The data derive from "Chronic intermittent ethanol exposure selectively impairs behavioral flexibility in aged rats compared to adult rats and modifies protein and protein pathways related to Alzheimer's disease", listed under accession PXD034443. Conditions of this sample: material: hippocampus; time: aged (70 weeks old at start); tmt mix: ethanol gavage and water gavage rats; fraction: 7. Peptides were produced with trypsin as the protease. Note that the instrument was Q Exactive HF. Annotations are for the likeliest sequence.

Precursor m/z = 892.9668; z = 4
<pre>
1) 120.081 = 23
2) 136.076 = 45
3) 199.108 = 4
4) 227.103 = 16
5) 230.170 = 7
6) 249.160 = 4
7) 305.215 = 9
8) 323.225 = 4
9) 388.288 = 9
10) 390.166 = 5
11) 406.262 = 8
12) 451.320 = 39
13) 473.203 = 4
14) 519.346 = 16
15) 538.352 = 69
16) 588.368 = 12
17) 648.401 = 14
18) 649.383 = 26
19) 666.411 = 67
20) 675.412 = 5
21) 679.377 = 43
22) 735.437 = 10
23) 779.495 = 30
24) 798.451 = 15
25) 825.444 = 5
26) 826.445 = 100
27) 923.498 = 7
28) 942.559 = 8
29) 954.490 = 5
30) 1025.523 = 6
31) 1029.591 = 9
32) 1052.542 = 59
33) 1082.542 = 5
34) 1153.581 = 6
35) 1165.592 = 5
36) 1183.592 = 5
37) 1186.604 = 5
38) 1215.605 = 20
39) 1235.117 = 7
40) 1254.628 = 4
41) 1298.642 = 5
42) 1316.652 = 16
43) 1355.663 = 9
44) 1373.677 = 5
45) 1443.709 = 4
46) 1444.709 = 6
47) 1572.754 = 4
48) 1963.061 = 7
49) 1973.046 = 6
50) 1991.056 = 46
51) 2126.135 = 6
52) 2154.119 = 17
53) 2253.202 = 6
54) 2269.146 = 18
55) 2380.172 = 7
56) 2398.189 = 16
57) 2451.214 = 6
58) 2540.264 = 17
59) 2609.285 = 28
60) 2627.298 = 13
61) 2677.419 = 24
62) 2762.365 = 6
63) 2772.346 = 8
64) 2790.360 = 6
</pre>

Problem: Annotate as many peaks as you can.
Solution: y1 at 451.320, y2 at 538.352, y3 at 666.411, y4 at 779.495, y5 at 942.559, y6 at 1029.591, y15 at 2253.202, b1 at 406.262, b2 at 519.346, b3 at 679.377, b4 at 826.445, b5 at 923.498, b6 at 1052.542, b7 at 1215.605, b8 at 1316.652, b9 at 1373.677, b10 at 1444.709, b12 at 1991.056, b13 at 2154.119, b14 at 2269.146, b15 at 2398.189, b16++ at 1235.117, b17 at 2540.264, b18 at 2627.298, b19 at 2790.360, y3-H2O at 648.401, y3-NH3 at 649.383, b8-H2O at 1298.642, b9-H2O at 1355.663, b12-H2O at 1973.046, b15-H2O at 2380.172, b16-H2O at 2451.214, b18-H2O at 2609.285, b19-H2O at 2772.346, b20-NH3++ at 1443.709, a4 at 798.451, a12 at 1963.061, a13 at 2126.135, a19 at 2762.365, internal-PE-CO at 199.108, internal-PE at 227.103, internal-PEY at 390.166, internal-GANK(+304.21) at 675.412, internal-NK(+304.21)YD at 825.444, imm. F at 120.081, imm. Y at 136.076, whole tag at 305.215

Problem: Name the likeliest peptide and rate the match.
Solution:
* (+304.21)-TIC(+57.02)FPEYTGANK(+304.21)YDEAASYIQSK(+304.21) [secure]